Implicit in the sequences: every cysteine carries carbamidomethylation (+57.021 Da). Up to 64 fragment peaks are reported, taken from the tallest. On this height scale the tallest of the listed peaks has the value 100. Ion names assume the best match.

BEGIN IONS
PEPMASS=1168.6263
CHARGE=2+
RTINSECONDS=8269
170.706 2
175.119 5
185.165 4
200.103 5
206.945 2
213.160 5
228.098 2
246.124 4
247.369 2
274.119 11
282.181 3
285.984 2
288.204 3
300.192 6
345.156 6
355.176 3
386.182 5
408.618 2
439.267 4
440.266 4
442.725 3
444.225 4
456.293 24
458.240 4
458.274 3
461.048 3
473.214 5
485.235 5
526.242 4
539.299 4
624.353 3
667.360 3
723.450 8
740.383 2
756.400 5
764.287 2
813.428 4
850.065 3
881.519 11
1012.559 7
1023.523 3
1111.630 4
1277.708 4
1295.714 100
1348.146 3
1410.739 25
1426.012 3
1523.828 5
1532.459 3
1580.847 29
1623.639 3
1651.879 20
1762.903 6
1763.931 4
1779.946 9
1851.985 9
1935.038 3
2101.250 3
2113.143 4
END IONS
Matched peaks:
mz,ion
1295.714,y13
1580.847,y16
1410.739,y14
456.293,y4
1651.879,y17
881.519,y9
274.119,internal SW
1779.946,y18
723.450,y7
1012.559,y10
300.192,b3
345.156,internal SWA
1762.903,y18-NH3
1523.828,y15
200.103,internal AQ
175.119,y1
386.182,internal WAQ
756.400,b7
473.214,internal SWAQ
213.160,b2
185.165,a2
1277.708,y13-H2O
444.225,internal VSWA
539.299,b5-H2O
1111.630,y11
439.267,y4-NH3
246.124,internal SW-CO
813.428,b8
667.360,b6-H2O
282.181,b3-H2O
1023.523,b10-H2O
288.204,y2
Likeliest peptide: IVSWAQAGLDPSVMGTGPIPAIR - 99%
PTMs: none; Molecular formula: C105H170N28O30S; Precursor mass error: +0.9 ppm; Neutral mass: 2335.238 Da; Order not fixed by the main ion series: I1-V2, W4-A5, P11-S12, G15-T16, G17-I19, P20-A21

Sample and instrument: The sample is from Dicentrarchus labrax. Experimental condition: material: liver; time: 85 days of feeding. The peptides result from digestion with trypsin. MS used: Q Exactive.